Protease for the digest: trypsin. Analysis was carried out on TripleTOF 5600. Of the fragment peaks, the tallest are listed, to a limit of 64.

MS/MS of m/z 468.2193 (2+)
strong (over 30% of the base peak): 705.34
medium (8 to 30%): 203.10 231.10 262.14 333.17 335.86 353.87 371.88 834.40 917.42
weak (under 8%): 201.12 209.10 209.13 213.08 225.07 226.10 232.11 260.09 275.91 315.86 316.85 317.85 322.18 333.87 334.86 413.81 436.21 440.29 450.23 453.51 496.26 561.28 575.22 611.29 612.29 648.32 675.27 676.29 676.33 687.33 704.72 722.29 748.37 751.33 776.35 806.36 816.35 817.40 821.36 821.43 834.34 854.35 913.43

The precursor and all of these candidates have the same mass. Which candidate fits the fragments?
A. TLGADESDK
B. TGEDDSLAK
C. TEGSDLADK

C - TEGSDLADK.

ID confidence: 99%
Ions assigned:
mz,ion
262.14,y2
333.17,y3
561.28,y5
648.32,y6
705.34,y7
834.40,y8
231.10,b2
687.33,y7-H2O
203.10,a2